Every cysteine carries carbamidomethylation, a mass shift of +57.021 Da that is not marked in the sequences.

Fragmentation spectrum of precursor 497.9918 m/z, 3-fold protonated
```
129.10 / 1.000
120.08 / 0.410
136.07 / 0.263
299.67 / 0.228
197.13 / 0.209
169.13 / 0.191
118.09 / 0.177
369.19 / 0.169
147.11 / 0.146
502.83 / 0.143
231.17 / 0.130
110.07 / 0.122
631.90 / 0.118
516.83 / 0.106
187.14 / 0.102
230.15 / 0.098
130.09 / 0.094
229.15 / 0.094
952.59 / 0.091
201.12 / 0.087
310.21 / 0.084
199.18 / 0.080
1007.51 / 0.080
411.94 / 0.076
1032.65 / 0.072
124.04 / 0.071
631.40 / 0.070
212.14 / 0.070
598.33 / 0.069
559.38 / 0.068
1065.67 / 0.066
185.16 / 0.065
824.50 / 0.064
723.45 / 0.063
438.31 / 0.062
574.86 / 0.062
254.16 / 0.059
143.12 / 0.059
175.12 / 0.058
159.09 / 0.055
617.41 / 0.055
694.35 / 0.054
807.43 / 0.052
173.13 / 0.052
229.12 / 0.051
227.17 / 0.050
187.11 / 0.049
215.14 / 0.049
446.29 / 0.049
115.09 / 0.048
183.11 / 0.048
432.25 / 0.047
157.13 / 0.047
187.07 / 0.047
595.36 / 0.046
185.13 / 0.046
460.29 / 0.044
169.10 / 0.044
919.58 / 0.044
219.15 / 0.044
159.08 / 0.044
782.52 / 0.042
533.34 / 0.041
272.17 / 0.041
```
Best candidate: TKPRDLIKPVILV (confidence 98%)
Modified residues: none
Monoisotopic mass: 1490.9548 Da
Precursor mass error: -0.8 ppm
Share of listed intensity explained: 18%
Bonds covered: 7 of 12
Fragment matches:
```
129.10 / 1.000 = ?
120.08 / 0.410 = ?
136.07 / 0.263 = ?
299.67 / 0.228 = b5^2+
197.13 / 0.209 = ?
169.13 / 0.191 = ?
118.09 / 0.177 = y1
369.19 / 0.169 = ?
147.11 / 0.146 = ?
502.83 / 0.143 = ?
231.17 / 0.130 = y2
110.07 / 0.122 = ?
631.90 / 0.118 = y11^2+
516.83 / 0.106 = ?
187.14 / 0.102 = ?
230.15 / 0.098 = b2
130.09 / 0.094 = ?
229.15 / 0.094 = ?
952.59 / 0.091 = b8
201.12 / 0.087 = ?
310.21 / 0.084 = ?
199.18 / 0.080 = ?
1007.51 / 0.080 = ?
411.94 / 0.076 = ?
1032.65 / 0.072 = ?
124.04 / 0.071 = ?
631.40 / 0.070 = b11^2+
212.14 / 0.070 = b2-H2O
598.33 / 0.069 = b5
559.38 / 0.068 = ?
1065.67 / 0.066 = ?
185.16 / 0.065 = ?
824.50 / 0.064 = b7
723.45 / 0.063 = ?
438.31 / 0.062 = ?
574.86 / 0.062 = b10^2+
254.16 / 0.059 = ?
143.12 / 0.059 = ?
175.12 / 0.058 = ?
159.09 / 0.055 = ?
617.41 / 0.055 = ?
694.35 / 0.054 = ?
807.43 / 0.052 = ?
173.13 / 0.052 = ?
229.12 / 0.051 = ?
227.17 / 0.050 = ?
187.11 / 0.049 = ?
215.14 / 0.049 = ?
446.29 / 0.049 = ?
115.09 / 0.048 = ?
183.11 / 0.048 = ?
432.25 / 0.047 = ?
157.13 / 0.047 = ?
187.07 / 0.047 = ?
595.36 / 0.046 = ?
185.13 / 0.046 = ?
460.29 / 0.044 = ?
169.10 / 0.044 = ?
919.58 / 0.044 = ?
219.15 / 0.044 = ?
159.08 / 0.044 = ?
782.52 / 0.042 = ?
533.34 / 0.041 = ?
272.17 / 0.041 = ?
```

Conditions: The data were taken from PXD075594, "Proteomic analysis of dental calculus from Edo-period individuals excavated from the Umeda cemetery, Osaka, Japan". Palaeoproteomic analysis of dental calculus from premodern commoners buried in an urban cemetery, used to identify dietary proteins and assess the accessibility of food items. Calculus from each individual was extracted separately, and EDTA and pellet fractions were analysed by LC-MS/MS alongside bone collagen stable isotope analysis. Conditions of this sample: organism: Homo sapiens; material: dental calculus (archaeological). The protease used was trypsin. Instrument and fragmentation method: Q Exactive Plus, HCD.